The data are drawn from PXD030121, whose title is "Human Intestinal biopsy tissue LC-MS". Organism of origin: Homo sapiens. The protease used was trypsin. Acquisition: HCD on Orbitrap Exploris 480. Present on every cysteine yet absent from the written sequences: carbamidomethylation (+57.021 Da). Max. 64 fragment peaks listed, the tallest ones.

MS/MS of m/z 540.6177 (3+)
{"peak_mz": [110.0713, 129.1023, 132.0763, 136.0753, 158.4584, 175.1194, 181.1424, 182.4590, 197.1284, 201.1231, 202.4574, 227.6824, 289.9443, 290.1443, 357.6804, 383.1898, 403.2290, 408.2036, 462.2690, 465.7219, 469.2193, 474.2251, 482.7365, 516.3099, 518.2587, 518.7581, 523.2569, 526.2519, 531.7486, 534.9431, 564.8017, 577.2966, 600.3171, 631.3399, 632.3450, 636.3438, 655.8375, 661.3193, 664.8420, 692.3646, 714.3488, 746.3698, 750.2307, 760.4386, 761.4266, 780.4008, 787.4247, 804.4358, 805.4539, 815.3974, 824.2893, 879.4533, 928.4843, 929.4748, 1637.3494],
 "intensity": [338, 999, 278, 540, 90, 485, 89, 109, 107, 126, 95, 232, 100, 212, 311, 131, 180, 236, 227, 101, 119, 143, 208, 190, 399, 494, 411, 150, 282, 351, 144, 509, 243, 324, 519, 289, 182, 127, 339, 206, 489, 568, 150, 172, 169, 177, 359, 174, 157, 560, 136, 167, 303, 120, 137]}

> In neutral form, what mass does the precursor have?
1618.831 Da. Working: subtract the proton mass 1.00728 from the m/z, then multiply by 3.

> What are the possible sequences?
1) KYEASILTHDSSIR	0.99

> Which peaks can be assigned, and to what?
110.0713: immonium H | 136.0753: immonium Y | 175.1194: y1 | 201.1231: internal-SI | 290.1443: b5^2 | 357.6804: y6^2 | 403.2290: b7^2 | 408.2036: y7^2 | 462.2690: y4 | 534.9431: precursor-17^3 | 564.8017: y10^2 | 577.2966: y5 | 600.3171: y11^2 | 655.8375: y12-18^2 | 664.8420: y12^2 | 692.3646: b6 | 714.3488: y6 | 746.3698: y13^2 | 787.4247: b7-18 | 805.4539: b7 | 815.3974: y7 | 928.4843: y8

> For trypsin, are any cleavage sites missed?
1 in total, after K1.

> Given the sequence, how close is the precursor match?
Theoretical m/z = 540.6178, thus error = -0.1 ppm.

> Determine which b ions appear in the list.
b5, b6 and b7.

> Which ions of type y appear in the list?
y1, y4, y5, y6, y7, y8, y10, y11, y12 and y13.